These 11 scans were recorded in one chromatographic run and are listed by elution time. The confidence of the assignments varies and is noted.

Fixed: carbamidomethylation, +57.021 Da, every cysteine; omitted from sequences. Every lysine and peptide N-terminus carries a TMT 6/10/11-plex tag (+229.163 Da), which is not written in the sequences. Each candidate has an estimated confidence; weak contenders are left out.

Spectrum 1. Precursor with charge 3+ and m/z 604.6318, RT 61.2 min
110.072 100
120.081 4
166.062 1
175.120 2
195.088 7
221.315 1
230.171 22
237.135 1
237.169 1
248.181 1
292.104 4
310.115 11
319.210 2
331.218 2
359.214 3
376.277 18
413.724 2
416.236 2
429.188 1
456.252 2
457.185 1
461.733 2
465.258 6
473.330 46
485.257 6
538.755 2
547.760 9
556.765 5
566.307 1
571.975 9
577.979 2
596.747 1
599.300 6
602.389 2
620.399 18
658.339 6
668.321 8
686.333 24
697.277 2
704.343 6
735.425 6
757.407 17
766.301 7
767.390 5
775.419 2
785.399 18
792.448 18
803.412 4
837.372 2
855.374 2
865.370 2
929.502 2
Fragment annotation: {"imm(H)": 110.07, "y2": 473.33, "b6-H3PO4": 686.33, "tag ion": 230.17, "y3": 620.40, "y1": 376.28, "b7-H3PO4": 785.40, "y5": 792.45, "int HGD": 310.12, "precursor-H3PO4+++": 571.98, "b10-H3PO4++": 547.76, "b6-H2O": 766.30, "int HG": 195.09, "b3-H3PO4": 485.26, "y6++": 465.26, "b5-H3PO4": 599.30, "y4": 735.43, "imm(F)": 120.08, "b1": 359.21, "a1": 331.22, "y5-NH3": 775.42, "b8-H3PO4++": 461.73, "y6-H2O++": 456.25, "b5": 697.28, "b7-H2O": 865.37, "y3-H2O": 602.39, "y6": 929.50, "b2": 416.24, "int VH": 237.14, "int HGDF": 457.19, "y2++": 237.17, "b10++": 596.75}
Match: EGS[Phospho]GGSVHGDFPK 0.99
Molecular formula: C70[13C]8H121N18[15N]2O27P; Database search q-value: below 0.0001

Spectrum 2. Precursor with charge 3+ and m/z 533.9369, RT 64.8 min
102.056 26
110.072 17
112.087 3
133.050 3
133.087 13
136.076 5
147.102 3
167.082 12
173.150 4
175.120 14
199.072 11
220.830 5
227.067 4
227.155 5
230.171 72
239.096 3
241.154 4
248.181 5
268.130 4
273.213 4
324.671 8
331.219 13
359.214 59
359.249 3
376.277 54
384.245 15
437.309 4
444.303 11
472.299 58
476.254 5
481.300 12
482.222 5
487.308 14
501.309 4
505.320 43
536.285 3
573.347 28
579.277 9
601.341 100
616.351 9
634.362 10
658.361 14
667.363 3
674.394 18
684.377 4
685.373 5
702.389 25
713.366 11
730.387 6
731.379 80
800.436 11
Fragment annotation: {"b3": 601.34, "tag ion": 230.17, "b1": 359.21, "b2": 472.30, "y1": 376.28, "y2": 505.32, "a3": 573.35, "imm(E)": 102.06, "b4": 702.39, "a4": 674.39, "y2-H2O": 487.31, "a1": 331.22, "y5-H3PO4": 800.44, "a2": 444.30, "y3": 634.36, "y3-H2O": 616.35, "b4-H2O": 684.38, "y1-NH3": 359.25}
Match: ELETPS[Phospho]EEK 0.95
Molecular formula: C60[13C]8H113N12[15N]2O27P; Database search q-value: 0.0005

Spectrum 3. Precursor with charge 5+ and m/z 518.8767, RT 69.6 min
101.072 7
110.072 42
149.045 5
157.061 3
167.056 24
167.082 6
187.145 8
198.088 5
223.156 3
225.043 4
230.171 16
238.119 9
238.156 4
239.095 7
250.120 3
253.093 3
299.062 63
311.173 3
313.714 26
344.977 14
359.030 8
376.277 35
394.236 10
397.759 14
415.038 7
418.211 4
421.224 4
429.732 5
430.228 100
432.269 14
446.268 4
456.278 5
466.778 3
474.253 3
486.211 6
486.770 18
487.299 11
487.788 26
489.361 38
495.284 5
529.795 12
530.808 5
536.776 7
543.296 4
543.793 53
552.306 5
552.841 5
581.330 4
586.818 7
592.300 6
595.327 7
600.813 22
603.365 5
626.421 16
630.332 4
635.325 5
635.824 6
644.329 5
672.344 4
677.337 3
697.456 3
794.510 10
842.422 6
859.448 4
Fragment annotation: {"b6++": 430.23, "b8++": 543.79, "imm(H)": 110.07, "y2": 489.36, "y1": 376.28, "y3++": 313.71, "b9++": 600.81, "b7++": 486.77, "y3": 626.42, "tag ion": 230.17, "y5++": 397.76, "y6-H3PO4++": 432.27, "y5": 794.51, "y7-NH3++": 536.78, "imm(Q)": 101.07, "b9-NH3++": 592.30, "b10-H2O++ isotope": 635.82, "b6-NH3": 842.42, "b10-H2O++": 635.33, "y8-H3PO4++": 552.84, "y9-H3PO4++": 603.37, "b2-NH3": 456.28, "b10++": 644.33, "b6-H2O++": 421.22, "b6": 859.45, "y4": 697.46}
Match: SRPSSDLNNSTLQS[Phospho]PAHLK 0.99
Molecular formula: C101[13C]8H183N30[15N]2O38P

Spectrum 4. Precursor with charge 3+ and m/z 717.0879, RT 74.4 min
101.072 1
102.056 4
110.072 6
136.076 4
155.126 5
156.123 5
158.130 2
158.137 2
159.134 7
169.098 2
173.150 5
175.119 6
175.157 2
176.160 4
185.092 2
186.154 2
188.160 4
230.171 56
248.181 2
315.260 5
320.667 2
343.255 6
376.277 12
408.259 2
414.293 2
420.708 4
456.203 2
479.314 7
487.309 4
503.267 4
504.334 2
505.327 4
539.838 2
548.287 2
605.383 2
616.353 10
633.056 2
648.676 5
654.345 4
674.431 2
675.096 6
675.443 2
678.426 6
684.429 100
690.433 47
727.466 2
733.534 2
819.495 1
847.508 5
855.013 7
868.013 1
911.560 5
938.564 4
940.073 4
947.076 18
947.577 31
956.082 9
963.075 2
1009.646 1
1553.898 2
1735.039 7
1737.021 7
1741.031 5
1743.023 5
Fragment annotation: {"precursor-H3PO4+++": 684.43, "tag ion": 230.17, "y1": 376.28, "b4": 616.35, "y9-H3PO4++": 855.01, "b1": 343.26, "a1": 315.26, "y4++": 505.33, "imm(E)": 102.06, "b5++": 487.31, "b2": 414.29, "y2": 733.53, "y5-H3PO4++": 539.84, "y4": 1009.65, "y8-H3PO4++": 819.50}
Match: LASDKS[Phospho]FEKK 0.98
Molecular formula: C83[13C]16H166N17[15N]4O28P; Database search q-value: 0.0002

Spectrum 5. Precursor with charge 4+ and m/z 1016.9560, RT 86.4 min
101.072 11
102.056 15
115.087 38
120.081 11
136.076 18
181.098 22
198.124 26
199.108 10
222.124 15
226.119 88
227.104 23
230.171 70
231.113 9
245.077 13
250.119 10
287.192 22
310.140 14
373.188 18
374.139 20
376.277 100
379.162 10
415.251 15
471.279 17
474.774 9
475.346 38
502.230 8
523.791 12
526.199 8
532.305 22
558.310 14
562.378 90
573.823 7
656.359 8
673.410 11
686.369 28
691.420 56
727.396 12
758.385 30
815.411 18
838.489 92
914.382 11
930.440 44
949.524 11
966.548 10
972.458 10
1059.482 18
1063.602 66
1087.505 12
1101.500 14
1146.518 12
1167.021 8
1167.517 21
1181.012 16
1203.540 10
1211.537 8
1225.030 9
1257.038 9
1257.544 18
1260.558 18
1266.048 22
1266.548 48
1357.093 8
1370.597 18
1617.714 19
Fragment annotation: {"y1": 376.28, "y5": 838.49, "y3": 562.38, "int PQ": 226.12, "tag ion": 230.17, "y7": 1063.60, "y4": 691.42, "b23-H3PO4++ isotope": 1266.55, "b7": 930.44, "y2": 475.35, "b5": 686.37, "int PQ-CO": 198.12, "int PE": 227.10, "y7++": 532.31, "b23-H3PO4++": 1266.05, "b1": 287.19, "int PEM[Oxidation]": 374.14, "b14": 1617.71, "b6": 815.41, "int PQF": 373.19, "b8": 1059.48, "b11": 1260.56, "b3": 471.28, "b21++": 1181.01, "imm(E)": 102.06, "b4": 558.31, "int ED": 245.08, "y7-NH3++": 523.79, "b9": 1146.52, "y4-H2O": 673.41, "imm(Q)": 101.07, "y6-NH3": 949.52, "imm(F)": 120.08, "int PE-CO": 199.11, "y6": 966.55, "b10": 1203.54, "y6-H2O++": 474.77, "int PQFE": 502.23}
Match: GPSSQEDESGGLEDSPDRGACST[Phospho]PEM[Oxidation]PQFESVK 0.45 or GPSSQEDESGGLEDS[Phospho]PDRGACSTPEM[Oxidation]PQFESVK 0.35 or GPSSQEDESGGLEDSPDRGACS[Phospho]TPEM[Oxidation]PQFESVK 0.15
These differ only in where the modification sits.

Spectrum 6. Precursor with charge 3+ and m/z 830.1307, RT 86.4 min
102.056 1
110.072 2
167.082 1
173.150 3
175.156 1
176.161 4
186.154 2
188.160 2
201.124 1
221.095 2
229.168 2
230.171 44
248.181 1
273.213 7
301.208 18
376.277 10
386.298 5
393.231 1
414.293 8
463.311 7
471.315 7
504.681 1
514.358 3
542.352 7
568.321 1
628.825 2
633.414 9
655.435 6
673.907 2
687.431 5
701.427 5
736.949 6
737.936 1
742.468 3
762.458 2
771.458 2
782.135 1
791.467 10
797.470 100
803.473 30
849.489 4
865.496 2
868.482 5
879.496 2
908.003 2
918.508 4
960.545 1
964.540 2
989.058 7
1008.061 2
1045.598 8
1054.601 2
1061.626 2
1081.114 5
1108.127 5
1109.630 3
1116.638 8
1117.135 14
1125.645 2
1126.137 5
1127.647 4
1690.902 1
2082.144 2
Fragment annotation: {"precursor-H3PO4+++": 797.47, "tag ion": 230.17, "b1": 301.21, "y1": 376.28, "y4": 633.41, "b2": 414.29, "y17-H3PO4++": 1045.60, "y2": 463.31, "y16-H3PO4++": 989.06, "b4": 542.35, "a1": 273.21, "b3": 471.32, "b11++": 736.95, "b5": 655.44, "a2": 386.30, "y13-H3PO4++": 868.48, "b10++": 701.43, "y6": 849.49, "y7-H3PO4": 918.51, "a4": 514.36, "b6": 742.47, "y9-H3PO4++": 673.91, "y5": 762.46, "b17-H3PO4++": 1008.06, "b12-H3PO4++": 771.46, "b14-H3PO4++": 879.50, "b15-H3PO4++": 908.00, "b16-H3PO4++": 964.54, "y10-H3PO4++": 737.94, "y15-H3PO4++": 960.55, "imm(E)": 102.06, "int LS": 201.12}
Match: AIGALSSSQKAS[Phospho]SEGLSK 0.99
Molecular formula: C95[13C]12H186N24[15N]3O37P; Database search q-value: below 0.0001

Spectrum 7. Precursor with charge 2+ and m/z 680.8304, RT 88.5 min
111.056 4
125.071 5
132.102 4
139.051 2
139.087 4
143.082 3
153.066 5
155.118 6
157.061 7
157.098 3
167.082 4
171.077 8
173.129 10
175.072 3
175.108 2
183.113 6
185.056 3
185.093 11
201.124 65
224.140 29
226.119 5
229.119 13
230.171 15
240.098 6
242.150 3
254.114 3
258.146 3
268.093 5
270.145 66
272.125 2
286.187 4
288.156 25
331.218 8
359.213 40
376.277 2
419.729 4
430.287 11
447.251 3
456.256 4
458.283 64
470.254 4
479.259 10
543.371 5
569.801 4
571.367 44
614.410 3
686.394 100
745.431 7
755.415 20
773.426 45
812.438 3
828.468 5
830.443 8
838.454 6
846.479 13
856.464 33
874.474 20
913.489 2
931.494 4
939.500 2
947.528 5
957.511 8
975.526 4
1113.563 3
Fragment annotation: {"b4": 686.39, "y2-H3PO4": 201.12, "b2": 458.28, "b5": 773.43, "b3": 571.37, "b1": 359.21, "b6-H2O": 856.46, "y3-H3PO4": 288.16, "b5-H2O": 755.42, "b6": 874.47, "tag ion": 230.17, "a6": 846.48, "int LD": 229.12, "a2": 430.29, "a1": 331.22, "b7-H2O": 957.51, "a5": 745.43, "a3": 543.37, "a7": 947.53, "y1": 132.10, "b7": 975.53}
Match: EVLDSTTSS[Phospho]L 0.75 or EVLDSTTS[Phospho]SL 0.20
These differ only in where the modification sits.

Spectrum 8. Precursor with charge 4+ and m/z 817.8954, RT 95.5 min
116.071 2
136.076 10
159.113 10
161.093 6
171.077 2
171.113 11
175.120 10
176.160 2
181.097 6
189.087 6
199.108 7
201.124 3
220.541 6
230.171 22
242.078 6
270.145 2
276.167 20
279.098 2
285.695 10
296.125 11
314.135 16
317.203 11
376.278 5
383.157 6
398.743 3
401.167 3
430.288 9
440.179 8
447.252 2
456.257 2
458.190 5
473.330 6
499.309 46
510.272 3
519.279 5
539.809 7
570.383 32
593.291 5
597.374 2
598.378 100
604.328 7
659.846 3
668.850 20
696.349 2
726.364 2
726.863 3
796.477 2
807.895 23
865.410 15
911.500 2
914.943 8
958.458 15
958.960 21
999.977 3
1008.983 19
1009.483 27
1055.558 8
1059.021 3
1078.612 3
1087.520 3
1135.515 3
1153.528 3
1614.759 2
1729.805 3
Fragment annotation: {"b4-H3PO4": 598.38, "b3-H3PO4": 499.31, "b7": 1009.48, "y11++": 807.90, "tag ion": 230.17, "y14++ isotope": 958.96, "y9++": 668.85, "y2": 276.17, "y15++": 1008.98, "int PTD": 314.14, "y14++": 958.46, "y12++": 865.41, "b1": 317.20, "int PT-CO": 171.11, "int PTD-H2O": 296.13, "y1": 175.12, "imm(Y)": 136.08, "b2": 430.29, "b9-H3PO4": 1055.56, "y13++": 914.94, "y7++": 539.81, "y8++": 604.33, "int PT": 199.11, "int TS": 189.09, "int TS-CO": 161.09, "int PT-H2O": 181.10, "int PTDSG": 458.19, "y5": 593.29, "y12": 1729.81, "int PTDS": 401.17, "y9-H2O++": 659.85, "b9": 1153.53, "y10++ isotope": 726.86, "int VT": 201.12, "y15-H2O++": 999.98, "y7": 1078.61, "b7-H3PO4": 911.50, "int DY": 279.10, "b4": 696.35, "int TS-H2O": 171.08, "b6-H3PO4": 796.48, "y10++": 726.36}
Match: SLS[Phospho]VPTDSGVTSVDYDEEQKTSETR 0.99
Molecular formula: C128[13C]8H221N32[15N]2O56P; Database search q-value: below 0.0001

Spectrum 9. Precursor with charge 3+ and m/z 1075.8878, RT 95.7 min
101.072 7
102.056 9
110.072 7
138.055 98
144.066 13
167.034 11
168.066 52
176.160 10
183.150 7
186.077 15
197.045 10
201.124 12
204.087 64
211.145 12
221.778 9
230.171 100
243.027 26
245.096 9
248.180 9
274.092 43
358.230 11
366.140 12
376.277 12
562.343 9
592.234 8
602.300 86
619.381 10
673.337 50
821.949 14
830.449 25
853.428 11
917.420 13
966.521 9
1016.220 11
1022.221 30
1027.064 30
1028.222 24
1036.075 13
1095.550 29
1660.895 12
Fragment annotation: {"tag ion": 230.17, "b3": 602.30, "b4": 673.34, "b8-CH4SO": 1095.55, "y11-H3PO4++": 830.45, "b6": 917.42, "y1": 376.28, "b1": 358.23, "b6-CH4SO": 853.43, "y3": 562.34, "imm(E)": 102.06, "imm(Q)": 101.07}
Match: QEDAPM[Oxidation]IEPLVPEETKQSS[Phospho]GEK 0.45 or QEDAPM[Oxidation]IEPLVPEETKQS[Phospho]SGEK 0.35 or QEDAPM[Oxidation]IEPLVPEET[Phospho]KQSSGEK 0.10
These differ only in where the modification sits.

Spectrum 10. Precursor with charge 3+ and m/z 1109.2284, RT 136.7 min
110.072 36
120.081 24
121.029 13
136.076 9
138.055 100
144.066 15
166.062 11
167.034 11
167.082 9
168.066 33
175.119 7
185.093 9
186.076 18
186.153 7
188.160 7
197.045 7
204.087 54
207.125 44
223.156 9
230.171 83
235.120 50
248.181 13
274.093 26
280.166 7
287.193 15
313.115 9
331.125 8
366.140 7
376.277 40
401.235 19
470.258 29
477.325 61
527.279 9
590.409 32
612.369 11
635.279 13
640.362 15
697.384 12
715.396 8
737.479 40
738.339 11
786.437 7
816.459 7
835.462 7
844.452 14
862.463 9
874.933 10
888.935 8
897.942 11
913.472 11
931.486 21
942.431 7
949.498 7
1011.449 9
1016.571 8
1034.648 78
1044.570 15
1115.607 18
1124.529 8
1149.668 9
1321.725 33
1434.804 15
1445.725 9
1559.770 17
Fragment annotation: {"tag ion": 230.17, "y7": 1034.65, "y2": 477.33, "int PH": 235.12, "int PH-CO": 207.13, "y4": 737.48, "y1": 376.28, "imm(H)": 110.07, "y10": 1321.73, "y3": 590.41, "b3-H3PO4": 470.26, "imm(F)": 120.08, "b8-H3PO4": 931.49, "b2": 401.24, "b10-H3PO4": 1115.61, "b15-H3PO4": 1559.77, "b1": 287.19, "b5-H3PO4": 640.36, "b9-H3PO4": 1044.57, "y11": 1434.80, "b7-H3PO4": 844.45, "int PHIGDD": 635.28, "b6-H3PO4": 697.38, "b5": 738.34, "int PS-H2O": 167.08, "b14-H3PO4": 1445.73, "y8": 1149.67, "b8-H2O": 1011.45, "int TDN-H2O": 313.12, "int PS": 185.09, "b4-H3PO4": 527.28, "int TDN": 331.13, "b9-H2O": 1124.53, "y12++": 786.44, "b7": 942.43, "y15++": 949.50}
Match: GNS[Phospho]GLGFSIAGGTDNPHIGDDPSIFITK 0.99
Molecular formula: C138[13C]8H228N35[15N]2O49P

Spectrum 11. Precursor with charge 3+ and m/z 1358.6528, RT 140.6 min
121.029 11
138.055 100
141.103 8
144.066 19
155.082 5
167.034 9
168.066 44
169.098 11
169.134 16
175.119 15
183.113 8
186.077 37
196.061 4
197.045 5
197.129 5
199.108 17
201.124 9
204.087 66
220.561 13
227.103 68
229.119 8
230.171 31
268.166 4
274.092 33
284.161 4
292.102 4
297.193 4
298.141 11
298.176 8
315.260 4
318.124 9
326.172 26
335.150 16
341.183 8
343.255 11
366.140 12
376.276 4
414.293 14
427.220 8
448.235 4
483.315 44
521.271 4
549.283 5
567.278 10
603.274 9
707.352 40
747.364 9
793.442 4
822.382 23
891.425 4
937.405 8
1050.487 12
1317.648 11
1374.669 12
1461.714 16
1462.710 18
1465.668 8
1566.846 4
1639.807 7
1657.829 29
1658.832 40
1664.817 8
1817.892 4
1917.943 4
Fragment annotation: {"b3-H3PO4": 483.32, "y16 isotope": 1658.83, "y6": 707.35, "tag ion": 230.17, "y16": 1657.83, "int PEV": 326.17, "y7": 822.38, "y14 isotope": 1462.71, "y14": 1461.71, "y2": 335.15, "y1": 175.12, "b2": 414.29, "y13": 1374.67, "y9": 1050.49, "int APE": 298.14, "y12": 1317.65, "b1": 343.26, "y2-NH3": 318.12, "b5-H3PO4": 747.36, "int PVSG": 341.18, "int PEVT": 427.22, "b13-H3PO4": 1465.67, "y8": 937.41, "y16-H2O": 1639.81, "y4": 549.28, "y3": 448.24, "int VAP": 268.17, "a1": 315.26, "int PVS": 284.16, "b7-H3PO4": 891.43}
Match: LAS[Phospho]PS[Phospho]GSTSSGLEVVAPEVTSAPVSGPGILDDSATICR 0.30 or LAS[Phospho]PSGS[Phospho]TSSGLEVVAPEVTSAPVSGPGILDDSATICR 0.15 or LAS[Phospho]PSGSTSS[Phospho]GLEVVAPEVTSAPVSGPGILDDSATICR 0.10 or LAS[Phospho]PSGSTS[Phospho]SGLEVVAPEVTSAPVSGPGILDDSATICR 0.10 or another sequence or form 0.35
These differ only in where the modification sits.

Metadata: This one is from Mus musculus. Sample details: method: TMT labelled, phosphopeptide enrichment, LC-MS/MS. Peptides were produced with trypsin as the protease. Which fragmentation method? HCD.